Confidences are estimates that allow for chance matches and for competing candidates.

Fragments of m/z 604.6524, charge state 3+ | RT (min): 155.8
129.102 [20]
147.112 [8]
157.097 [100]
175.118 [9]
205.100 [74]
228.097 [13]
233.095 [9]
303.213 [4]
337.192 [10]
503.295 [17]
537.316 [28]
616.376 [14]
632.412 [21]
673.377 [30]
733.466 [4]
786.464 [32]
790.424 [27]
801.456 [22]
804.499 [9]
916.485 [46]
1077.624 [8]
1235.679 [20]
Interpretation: TMGSTVSAC[Carbamidomethyl]LATPFKIK
Probability: 90%
Modifications: carbamidomethylation on C9
Monoisotopic mass: 1810.9321 Da
Precursor mass error: +1.8 ppm
Bonds covered: 7 of 16
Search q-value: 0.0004
Taxon: Pseudomonas putida
Observed mass: 1810.935 Da
Stretches of unproven order: T1-M2, G3-V6, S7-A8, C9-L10, P13-I16
Peak assignments: 129.10 (y1-H2O) | 147.11 (y1) | 205.10 (a2) | 233.10 (b2) | 632.41 (y5) | 733.47 (y6) | 790.42 (y15^2) | 804.50 (y7) | 1077.62 (y9) | 1235.68 (y11)

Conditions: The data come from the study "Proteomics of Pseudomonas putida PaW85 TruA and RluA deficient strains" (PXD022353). Taxon: Pseudomonas putida KT2440. Conditions of this sample: strain: PaW85 (KT2440 isogenic); material: whole cells; genotype: truA deletion; medium: M9 glucose + casamino acids; time: mid-log phase. The proteins had been digested by trypsin. Mass spectrometer: LTQ Orbitrap XL.